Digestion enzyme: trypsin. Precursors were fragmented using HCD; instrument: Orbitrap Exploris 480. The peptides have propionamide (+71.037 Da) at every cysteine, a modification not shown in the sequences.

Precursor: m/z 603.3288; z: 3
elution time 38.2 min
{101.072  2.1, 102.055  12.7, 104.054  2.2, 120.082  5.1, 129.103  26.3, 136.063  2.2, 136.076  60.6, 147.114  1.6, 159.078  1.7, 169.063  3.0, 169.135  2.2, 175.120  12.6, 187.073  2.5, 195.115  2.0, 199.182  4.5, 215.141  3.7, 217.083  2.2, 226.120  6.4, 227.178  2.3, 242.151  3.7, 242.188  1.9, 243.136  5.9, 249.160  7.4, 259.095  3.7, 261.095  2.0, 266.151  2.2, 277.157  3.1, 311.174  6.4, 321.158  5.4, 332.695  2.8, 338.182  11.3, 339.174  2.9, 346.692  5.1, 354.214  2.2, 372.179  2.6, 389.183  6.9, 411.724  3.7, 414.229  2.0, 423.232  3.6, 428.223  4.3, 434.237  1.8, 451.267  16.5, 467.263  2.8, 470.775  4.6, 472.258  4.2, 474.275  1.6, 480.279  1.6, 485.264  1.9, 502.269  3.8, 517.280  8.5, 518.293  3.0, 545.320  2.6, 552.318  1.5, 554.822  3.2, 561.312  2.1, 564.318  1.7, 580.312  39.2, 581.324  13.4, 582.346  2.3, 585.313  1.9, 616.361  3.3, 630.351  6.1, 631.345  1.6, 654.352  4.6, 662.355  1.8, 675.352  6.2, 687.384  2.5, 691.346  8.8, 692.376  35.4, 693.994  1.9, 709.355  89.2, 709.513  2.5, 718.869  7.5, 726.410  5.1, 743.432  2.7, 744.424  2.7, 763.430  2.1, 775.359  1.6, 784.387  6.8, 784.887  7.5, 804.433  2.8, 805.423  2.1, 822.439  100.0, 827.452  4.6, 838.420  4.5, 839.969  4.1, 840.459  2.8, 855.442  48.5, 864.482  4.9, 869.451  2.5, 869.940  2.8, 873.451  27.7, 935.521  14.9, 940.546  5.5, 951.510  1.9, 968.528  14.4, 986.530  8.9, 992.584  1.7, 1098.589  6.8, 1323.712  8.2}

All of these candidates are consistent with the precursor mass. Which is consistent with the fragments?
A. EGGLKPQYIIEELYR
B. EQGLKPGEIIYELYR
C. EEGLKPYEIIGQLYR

EGGLKPQYIIEELYR, choice A.

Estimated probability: 99%
Annotation:
- 175.120: y1
- 338.182: y2
- 451.267: y3
- 580.312: y4
- 709.355: y5
- 822.439: y6
- 411.724: y6(2+)
- 935.521: y7
- 1098.589: y8
- 1323.712: y10
- 662.355: y10(2+)
- 726.410: y11(2+)
- 839.969: y14(2+)
- 187.073: b2
- 243.136: b5(2+)
- 873.451: b8
- 986.530: b9
- 321.158: y2-17
- 434.237: y3-17
- 691.346: y5-18
- 804.433: y6-18
- 805.423: y6-17
- 169.063: b2-18
- 467.263: b5-18
- 564.318: b6-18
- 692.376: b7-18
- 346.692: b7-18(2+)
- 855.442: b8-18
- 428.223: b8-18(2+)
- 968.528: b9-18
- 102.055: a1
- 159.078: a2
- 199.182: int. II-28
- 226.120: int. PQ
- 227.178: int. II
- 242.188: int. LK
- 249.160: int. YI-28
- 259.095: int. EE
- 277.157: int. YI
- 354.214: int. KPQ
- 372.179: int. IEE
- 389.183: int. PQY
- 485.264: int. IIEE
- 502.269: int. PQYI
- 517.280: int. KPQY
- 101.072: imm Q
- 136.076: imm Y